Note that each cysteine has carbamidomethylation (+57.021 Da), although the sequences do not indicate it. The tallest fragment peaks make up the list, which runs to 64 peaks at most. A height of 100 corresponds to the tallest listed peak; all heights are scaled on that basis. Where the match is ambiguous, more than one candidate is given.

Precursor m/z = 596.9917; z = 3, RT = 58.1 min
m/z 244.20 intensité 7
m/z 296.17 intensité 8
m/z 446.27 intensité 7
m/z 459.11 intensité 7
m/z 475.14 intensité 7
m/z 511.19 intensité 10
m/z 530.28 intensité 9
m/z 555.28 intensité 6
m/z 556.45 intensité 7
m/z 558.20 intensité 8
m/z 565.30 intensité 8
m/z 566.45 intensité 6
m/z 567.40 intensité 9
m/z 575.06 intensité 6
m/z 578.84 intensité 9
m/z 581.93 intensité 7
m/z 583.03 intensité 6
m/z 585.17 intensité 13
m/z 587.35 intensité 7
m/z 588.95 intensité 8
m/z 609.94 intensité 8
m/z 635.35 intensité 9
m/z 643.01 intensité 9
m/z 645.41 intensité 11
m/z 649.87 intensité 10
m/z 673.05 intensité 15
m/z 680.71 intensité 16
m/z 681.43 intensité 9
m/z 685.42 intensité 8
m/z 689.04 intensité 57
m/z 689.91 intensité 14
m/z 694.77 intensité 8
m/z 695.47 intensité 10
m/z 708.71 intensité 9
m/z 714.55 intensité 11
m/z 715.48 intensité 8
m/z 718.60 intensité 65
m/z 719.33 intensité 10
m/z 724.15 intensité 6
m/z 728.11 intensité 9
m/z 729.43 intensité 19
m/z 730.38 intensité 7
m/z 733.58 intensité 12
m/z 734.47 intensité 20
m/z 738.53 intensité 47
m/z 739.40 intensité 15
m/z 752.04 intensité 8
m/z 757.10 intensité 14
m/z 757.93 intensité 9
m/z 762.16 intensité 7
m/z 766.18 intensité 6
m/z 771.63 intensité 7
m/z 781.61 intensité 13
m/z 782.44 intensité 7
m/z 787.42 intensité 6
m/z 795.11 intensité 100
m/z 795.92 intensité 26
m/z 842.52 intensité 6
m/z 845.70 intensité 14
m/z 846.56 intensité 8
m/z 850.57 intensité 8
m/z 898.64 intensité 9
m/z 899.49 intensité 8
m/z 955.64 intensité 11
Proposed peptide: VTLVSAAPEKLICEMK (99%)
Mods: only the fixed ones
Chemical formula: C78H137N19O24S2
Theoretical neutral mass: 1787.9525 Da
Intensity explained: 31%
Bonds covered: 8 of 15
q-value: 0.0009
Order not fixed by the main ion series: A7-L11, C13-K16
Labelled peaks: 296.17 is b3-H2O+ | 555.28 is b11++ | 567.40 is y4+ | 609.94 is y10++ | 645.41 is y11++ | 689.04 is y12++ | 738.53 is y13++ | 795.11 is y14++ | 845.70 is y15++

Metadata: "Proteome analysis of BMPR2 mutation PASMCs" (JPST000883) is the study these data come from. The origin of the sample is Mus musculus. Sample conditions: material: pulmonary artery smooth muscle cells; genotype: BMPR2 mutant, PERK conditional knockout; treatment: hypoxia. Protease for the digest: trypsin. Instrument of acquisition: Orbitrap Fusion ETD. MS2 resolution: low (0.5 m/z tolerance).